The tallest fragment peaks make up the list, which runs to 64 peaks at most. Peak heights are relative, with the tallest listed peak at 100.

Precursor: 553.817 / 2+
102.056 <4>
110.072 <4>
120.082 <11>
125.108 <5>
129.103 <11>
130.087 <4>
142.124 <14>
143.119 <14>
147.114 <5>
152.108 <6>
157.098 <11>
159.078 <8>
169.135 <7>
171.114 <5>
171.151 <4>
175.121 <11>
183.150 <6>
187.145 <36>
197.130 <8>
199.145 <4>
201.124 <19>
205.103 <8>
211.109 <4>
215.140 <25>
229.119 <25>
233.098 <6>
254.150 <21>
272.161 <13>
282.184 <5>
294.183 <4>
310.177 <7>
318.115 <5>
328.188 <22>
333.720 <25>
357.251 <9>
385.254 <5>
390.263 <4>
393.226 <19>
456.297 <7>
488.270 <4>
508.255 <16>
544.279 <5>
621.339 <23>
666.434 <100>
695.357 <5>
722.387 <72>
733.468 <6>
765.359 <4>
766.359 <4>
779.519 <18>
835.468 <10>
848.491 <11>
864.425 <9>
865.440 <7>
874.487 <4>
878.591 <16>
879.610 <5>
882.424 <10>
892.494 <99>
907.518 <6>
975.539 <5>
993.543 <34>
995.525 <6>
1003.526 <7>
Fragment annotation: [(175.121, "y1 +R"), (393.226, "y3 +FA"), (508.255, "y4 +D"), (621.339, "y5 +L"), (722.387, "y6 +T"), (835.468, "y7 +L"), (892.494, "y8 +G"), (993.543, "y9 +T"), (215.140, "b2 +LT"), (272.161, "b3 +G"), (874.487, "y8-H2O"), (975.539, "y9-H2O"), (488.270, "y9-H2O++"), (197.130, "b2-H2O"), (254.150, "b3-H2O"), (187.145, "a2"), (143.119, "GL-CO internal"), (159.078, "TG internal"), (171.114, "GL internal"), (120.082, "F immonium")]
Best hit: LTGLTLDFAR [almost certain]
Theoretical neutral mass: 1105.6132 Da
Share of listed intensity explained: 49%
Species: Acididesulfobacillus acetoxydans
Measured neutral mass: 1105.619 Da
Order taken from the database: F8-A9
Likely also present: EVVLPLAPLR, 2+, precursor 553.85. Ions: b2 229.119, b3 328.188, y4 456.297, y6 666.434, y7 779.519, y8 878.591

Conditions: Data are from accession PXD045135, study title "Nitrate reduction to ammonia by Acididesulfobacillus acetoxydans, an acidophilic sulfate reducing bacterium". Organism: Acididesulfobacillus acetoxydans. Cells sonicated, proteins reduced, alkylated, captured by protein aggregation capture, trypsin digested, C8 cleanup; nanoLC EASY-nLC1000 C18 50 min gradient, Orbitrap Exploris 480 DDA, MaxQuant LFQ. The sample: strain: DSM 29876; material: cells; medium: anoxic basal medium with glycerol and yeast extract; time: mid-exponential phase; treatment: nitrate as electron acceptor (20 mM nitrate). The enzyme used for digestion was trypsin. Fragmentation by HCD; spectra measured on Orbitrap Exploris 480.